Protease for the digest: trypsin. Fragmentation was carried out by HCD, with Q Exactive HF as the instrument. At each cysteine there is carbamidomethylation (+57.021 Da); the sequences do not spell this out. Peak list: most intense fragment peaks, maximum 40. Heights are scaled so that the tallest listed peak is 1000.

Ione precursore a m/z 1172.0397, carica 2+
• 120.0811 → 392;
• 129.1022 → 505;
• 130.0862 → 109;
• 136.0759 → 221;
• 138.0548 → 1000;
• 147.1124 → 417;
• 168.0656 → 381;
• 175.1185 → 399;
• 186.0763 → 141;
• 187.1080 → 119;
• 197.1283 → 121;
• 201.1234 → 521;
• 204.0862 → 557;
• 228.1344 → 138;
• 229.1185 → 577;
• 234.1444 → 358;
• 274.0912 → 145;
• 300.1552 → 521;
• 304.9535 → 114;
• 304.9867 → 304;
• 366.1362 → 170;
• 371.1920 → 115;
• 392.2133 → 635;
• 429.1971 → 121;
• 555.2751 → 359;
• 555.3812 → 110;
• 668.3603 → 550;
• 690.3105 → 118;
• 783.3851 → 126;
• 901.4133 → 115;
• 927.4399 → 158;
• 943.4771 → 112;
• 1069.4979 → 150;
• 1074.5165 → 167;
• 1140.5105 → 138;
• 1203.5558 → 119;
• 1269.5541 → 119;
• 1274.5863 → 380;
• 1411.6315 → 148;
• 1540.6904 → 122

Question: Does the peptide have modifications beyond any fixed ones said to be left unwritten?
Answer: Yes: deamidation on N16.

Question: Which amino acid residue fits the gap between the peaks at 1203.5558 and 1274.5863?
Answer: Measured gap 71.0305 versus residue mass 71.0371: a match to alanine (A).

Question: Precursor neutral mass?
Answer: With 1.00728 as the proton mass, (m/z − 1.00728) × 2 = 2342.065 Da.

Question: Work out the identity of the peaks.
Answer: 120.08 -> imm F | 129.10 -> y1-18 | 130.09 -> y1-17 | 136.08 -> imm Y | 147.11 -> y1 | 201.12 -> a2 | 229.12 -> b2 | 234.14 -> y2 | 300.16 -> b3 | 371.19 -> b4 | 392.21 -> y4 | 555.28 -> y5 | 668.36 -> y6 | 690.31 -> b7 | 783.39 -> y7 | 927.44 -> y9 | 1069.50 -> b10 | 1074.52 -> y10 | 1203.56 -> y11 | 1269.55 -> b12 | 1274.59 -> y12 | 1411.63 -> y13 | 1540.69 -> y14

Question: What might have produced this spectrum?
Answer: DIAAGDFIEHAEFSGN[Deamidated]LYGTSK, 98%

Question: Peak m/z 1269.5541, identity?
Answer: m/z 1269.5541 represents b12, namely the first 12 residues (DIAAGDFIEHAE), charge 1+.